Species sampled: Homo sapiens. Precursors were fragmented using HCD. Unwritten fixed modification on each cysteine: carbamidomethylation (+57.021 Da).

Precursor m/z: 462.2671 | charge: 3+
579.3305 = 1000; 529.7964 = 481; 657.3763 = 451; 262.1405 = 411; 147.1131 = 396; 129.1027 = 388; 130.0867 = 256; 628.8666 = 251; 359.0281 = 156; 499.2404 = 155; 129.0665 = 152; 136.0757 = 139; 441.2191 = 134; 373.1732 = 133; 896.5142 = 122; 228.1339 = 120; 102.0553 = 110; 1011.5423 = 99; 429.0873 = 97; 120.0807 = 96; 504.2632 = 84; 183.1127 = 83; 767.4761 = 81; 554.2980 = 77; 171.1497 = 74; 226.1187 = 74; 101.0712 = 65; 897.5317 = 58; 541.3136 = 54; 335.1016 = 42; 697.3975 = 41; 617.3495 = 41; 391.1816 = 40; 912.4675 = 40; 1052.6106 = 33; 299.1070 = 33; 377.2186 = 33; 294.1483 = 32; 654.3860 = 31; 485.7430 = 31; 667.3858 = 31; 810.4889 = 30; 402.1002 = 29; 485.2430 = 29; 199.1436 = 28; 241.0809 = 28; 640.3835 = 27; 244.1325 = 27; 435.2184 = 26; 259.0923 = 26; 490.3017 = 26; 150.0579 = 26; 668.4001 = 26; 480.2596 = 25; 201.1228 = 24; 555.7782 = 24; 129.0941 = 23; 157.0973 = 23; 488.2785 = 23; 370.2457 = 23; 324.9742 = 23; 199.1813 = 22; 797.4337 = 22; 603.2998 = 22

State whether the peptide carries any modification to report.
Negative.

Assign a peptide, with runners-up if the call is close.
{"AGVVVRADILEDK": "99%"}

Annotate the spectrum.
y1 = 147.11; y2 = 262.14; y3 = 391.18; y4 = 504.26; y5 = 617.35; y8^2+ = 480.26; y9^2+ = 529.80; y10^2+ = 579.33; y11^2+ = 628.87; y12^2+ = 657.38; b2 = 129.07; b3 = 228.13; y1-H2O = 129.10; y1-NH3 = 130.09; y2-H2O = 244.13; y3-H2O = 373.17; a2 = 101.07; int GV = 157.10; int VV-CO = 171.15; int VV = 199.14; imm. E = 102.06

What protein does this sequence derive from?
Heterogeneous nuclear ribonucleoprotein M (HNRNPM, P52272), residues 227 to 239.

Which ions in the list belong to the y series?
y1, y2, y3, y4, y5, y8, y9, y10, y11 and y12.

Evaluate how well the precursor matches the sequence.
Error +5.3 ppm vs. calculated m/z 462.2647.